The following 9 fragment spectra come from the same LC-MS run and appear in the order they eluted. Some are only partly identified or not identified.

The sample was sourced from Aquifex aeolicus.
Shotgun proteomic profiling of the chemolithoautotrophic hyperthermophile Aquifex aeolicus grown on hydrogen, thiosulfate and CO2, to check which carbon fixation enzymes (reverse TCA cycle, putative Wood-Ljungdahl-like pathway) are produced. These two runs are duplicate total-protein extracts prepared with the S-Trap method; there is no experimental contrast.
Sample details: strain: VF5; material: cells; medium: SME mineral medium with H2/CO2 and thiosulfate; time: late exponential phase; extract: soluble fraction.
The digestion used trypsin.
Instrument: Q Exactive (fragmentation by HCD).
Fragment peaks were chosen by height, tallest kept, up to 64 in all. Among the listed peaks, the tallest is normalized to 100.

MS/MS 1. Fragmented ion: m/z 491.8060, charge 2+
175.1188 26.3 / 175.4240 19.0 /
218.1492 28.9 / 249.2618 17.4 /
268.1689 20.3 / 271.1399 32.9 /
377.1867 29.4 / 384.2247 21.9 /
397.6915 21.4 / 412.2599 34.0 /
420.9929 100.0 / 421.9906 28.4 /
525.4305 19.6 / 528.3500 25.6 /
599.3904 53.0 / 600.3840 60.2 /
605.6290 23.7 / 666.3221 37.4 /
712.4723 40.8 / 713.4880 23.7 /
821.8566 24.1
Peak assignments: none
Assignment: no reliable match

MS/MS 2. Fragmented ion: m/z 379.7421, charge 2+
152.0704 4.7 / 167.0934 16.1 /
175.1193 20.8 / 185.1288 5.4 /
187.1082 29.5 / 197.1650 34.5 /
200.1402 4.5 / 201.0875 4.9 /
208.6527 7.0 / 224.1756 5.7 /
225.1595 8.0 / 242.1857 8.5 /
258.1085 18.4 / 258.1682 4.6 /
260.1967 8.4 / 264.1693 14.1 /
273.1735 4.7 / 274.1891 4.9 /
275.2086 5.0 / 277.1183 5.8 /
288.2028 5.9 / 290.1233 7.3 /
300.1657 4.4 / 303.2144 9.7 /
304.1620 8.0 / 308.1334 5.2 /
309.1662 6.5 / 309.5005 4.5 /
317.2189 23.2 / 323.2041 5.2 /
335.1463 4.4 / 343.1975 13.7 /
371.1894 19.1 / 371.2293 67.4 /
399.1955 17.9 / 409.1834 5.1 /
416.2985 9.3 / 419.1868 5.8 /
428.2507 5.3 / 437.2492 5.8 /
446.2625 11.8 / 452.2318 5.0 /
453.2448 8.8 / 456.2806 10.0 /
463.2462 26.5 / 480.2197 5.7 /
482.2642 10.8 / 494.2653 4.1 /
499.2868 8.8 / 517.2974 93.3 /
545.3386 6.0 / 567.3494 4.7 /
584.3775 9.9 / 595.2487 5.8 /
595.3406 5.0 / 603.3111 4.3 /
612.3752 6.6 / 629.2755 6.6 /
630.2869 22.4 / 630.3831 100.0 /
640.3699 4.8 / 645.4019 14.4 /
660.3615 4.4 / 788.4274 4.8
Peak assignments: 185.1288 is int IA, 201.0875 is int AE, 224.1756 is b2-H2O, 225.1595 is b2-NH3, 242.1857 is b2, 258.1085 is int AEG, 260.1967 is y2, 317.2189 is y3, 371.2293 is precursor-NH3++, 428.2507 is y4-H2O, 446.2625 is y4, 482.2642 is b5-NH3, 499.2868 is b5, 517.2974 is y5, 584.3775 is a6, 595.3406 is b6-NH3, 612.3752 is b6, 630.3831 is y6
Assignment: KIAEGIK, probability 0.70; else KLAEGIK, probability 0.25
I/L variants: identical fragment masses.

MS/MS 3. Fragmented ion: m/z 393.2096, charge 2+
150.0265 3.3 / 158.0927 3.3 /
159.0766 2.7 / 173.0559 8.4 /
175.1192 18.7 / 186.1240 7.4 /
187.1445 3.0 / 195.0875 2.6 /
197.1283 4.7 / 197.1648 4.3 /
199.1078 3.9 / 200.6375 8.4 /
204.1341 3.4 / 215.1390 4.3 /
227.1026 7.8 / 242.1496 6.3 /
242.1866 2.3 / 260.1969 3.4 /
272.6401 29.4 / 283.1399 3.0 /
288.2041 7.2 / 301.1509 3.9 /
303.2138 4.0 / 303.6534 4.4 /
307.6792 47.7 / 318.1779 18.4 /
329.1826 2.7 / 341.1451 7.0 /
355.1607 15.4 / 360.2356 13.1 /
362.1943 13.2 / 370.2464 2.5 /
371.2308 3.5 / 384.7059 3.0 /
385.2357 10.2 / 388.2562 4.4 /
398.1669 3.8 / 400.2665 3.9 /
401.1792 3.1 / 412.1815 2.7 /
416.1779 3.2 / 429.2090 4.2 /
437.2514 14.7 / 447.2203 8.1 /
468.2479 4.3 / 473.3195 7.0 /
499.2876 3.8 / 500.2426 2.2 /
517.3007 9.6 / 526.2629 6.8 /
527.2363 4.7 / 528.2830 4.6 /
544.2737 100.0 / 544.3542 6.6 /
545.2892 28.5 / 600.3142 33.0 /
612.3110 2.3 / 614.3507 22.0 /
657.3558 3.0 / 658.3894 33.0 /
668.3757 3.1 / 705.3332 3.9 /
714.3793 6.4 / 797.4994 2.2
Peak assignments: 186.1240 is y2-H2O, 204.1341 is y2, 242.1496 is b3, 272.6401 is y5++, 301.1509 is y3-NH3, 318.1779 is y3, 329.1826 is y6++, 341.1451 is int PEN, 398.1669 is int PENG, 429.2090 is y4-H2O, 447.2203 is y4, 468.2479 is b5, 526.2629 is y5-H2O, 544.2737 is y5, 657.3558 is y6, 714.3793 is y7
Assignment: AGLPENGK, probability 0.95
Formula: C33H56N10O12
Precursor mass error: -4.2 ppm

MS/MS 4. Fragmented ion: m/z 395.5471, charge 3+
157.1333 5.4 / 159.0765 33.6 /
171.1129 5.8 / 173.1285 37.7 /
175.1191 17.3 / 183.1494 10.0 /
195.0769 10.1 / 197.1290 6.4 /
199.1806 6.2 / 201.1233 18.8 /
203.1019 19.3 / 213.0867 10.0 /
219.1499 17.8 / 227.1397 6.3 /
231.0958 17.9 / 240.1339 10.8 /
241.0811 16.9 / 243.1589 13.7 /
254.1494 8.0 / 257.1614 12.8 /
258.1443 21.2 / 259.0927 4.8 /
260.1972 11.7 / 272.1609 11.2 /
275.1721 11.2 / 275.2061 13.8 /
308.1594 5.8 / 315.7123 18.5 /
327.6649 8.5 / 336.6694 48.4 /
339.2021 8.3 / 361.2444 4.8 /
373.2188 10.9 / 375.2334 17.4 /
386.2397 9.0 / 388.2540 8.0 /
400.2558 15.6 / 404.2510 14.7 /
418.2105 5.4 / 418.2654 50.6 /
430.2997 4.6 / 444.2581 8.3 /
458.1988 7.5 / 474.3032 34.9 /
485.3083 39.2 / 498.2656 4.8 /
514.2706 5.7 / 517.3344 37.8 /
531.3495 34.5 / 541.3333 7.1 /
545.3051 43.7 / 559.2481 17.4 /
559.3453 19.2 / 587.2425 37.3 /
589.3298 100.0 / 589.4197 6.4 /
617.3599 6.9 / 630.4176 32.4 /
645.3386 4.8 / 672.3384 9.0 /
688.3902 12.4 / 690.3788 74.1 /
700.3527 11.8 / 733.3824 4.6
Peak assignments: 159.0765 is a2, 243.1589 is y4++, 257.1614 is y2-H2O, 258.1443 is y2-NH3, 275.1721 is y2, 388.2540 is y3, 458.1988 is b4, 485.3083 is y4, 559.2481 is a5, 587.2425 is b5
Assignment: GEDREIPIQK, probability 0.90
Formula: C50H85N15O18
Precursor mass error: -0.2 ppm
Apparently also in the isolation window: VTDVSLR (2+, m/z 395.23): 175.1191 is y1, 201.1233 is b2, 375.2334 is y3, 474.3032 is y4, 589.3298 is y5, 690.3788 is y6

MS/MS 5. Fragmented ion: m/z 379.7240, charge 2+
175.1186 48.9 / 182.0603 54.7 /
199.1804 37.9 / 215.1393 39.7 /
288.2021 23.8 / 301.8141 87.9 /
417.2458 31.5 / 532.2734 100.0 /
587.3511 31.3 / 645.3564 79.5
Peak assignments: 215.1393 is b2, 645.3564 is y6
Assignment: ITPKGDK, probability 0.40; else something else, probability 0.60

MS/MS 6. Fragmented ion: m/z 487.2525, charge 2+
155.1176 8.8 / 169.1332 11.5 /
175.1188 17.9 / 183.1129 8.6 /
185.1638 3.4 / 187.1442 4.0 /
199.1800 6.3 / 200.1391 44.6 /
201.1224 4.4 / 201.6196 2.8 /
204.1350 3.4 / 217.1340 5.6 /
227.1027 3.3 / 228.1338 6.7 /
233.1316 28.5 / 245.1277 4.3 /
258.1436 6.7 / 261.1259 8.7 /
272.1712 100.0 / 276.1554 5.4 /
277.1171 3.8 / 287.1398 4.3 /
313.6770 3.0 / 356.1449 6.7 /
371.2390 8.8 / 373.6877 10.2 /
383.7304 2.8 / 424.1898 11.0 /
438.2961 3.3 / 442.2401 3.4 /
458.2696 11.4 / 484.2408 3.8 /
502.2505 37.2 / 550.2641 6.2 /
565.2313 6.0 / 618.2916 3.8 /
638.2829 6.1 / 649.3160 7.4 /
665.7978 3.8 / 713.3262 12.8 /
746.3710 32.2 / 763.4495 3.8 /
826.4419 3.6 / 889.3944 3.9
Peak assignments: 200.1391 is a2, 228.1338 is b2, 258.1436 is y2-H2O, 276.1554 is y2, 356.1449 is int PEE, 373.6877 is y6++, 484.2408 is y4-H2O, 502.2505 is y4, 649.3160 is y5, 746.3710 is y6
Assignment: NLPFPEEK, probability 0.80; else something else, probability 0.20

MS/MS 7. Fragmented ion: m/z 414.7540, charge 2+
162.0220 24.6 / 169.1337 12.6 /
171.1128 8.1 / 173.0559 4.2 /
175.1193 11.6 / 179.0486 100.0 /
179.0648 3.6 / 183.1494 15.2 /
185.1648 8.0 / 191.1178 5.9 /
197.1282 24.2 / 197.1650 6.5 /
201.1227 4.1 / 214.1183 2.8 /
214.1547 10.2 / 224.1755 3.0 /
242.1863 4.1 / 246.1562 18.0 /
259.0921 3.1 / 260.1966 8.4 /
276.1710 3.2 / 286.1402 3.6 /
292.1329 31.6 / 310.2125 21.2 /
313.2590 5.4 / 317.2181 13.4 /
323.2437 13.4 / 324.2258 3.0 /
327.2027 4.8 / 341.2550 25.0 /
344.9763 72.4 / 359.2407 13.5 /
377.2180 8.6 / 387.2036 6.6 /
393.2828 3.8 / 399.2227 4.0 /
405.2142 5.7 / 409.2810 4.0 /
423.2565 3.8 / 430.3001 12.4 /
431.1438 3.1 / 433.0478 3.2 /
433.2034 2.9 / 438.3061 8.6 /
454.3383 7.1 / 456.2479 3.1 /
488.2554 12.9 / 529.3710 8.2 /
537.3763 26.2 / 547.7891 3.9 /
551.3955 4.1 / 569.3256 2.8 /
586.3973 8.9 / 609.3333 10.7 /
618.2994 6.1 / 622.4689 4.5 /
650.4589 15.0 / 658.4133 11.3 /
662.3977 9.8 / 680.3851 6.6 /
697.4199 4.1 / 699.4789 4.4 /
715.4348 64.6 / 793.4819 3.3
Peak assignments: none
Assignment: unidentified
A peptide near this m/z would explain some peaks: LGEVLGLK (2+, m/z 414.76): 171.1128 is b2, 260.1966 is y2, 317.2181 is y3, 399.2227 is b4, 430.3001 is y4, 529.3710 is y5, 569.3256 is b6, 658.4133 is y6, 715.4348 is y7

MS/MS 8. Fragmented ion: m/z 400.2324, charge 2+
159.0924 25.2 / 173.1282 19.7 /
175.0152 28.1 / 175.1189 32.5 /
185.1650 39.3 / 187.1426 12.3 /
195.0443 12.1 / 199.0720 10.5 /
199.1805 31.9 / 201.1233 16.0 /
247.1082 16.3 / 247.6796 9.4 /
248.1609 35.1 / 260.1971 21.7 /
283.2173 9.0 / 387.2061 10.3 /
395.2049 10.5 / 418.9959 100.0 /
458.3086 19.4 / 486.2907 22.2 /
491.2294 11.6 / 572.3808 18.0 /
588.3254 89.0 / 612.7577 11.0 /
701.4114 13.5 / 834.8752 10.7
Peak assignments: none
Assignment: not identified

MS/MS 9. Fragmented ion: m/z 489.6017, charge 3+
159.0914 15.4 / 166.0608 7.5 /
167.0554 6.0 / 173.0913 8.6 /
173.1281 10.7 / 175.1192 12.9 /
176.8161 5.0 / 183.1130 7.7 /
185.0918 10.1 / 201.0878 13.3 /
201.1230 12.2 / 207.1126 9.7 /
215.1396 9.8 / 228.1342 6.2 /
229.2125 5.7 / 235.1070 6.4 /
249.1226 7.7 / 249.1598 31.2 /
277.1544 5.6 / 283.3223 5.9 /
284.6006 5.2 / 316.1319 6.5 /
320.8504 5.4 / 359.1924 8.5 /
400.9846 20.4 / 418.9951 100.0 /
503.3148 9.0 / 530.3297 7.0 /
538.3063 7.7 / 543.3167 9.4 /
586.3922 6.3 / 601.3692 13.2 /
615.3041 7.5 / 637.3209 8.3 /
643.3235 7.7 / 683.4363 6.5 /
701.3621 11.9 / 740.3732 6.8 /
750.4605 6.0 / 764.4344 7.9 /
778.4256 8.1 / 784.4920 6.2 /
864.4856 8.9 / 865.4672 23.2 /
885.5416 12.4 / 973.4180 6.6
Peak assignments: none
Assignment: no peptide assigned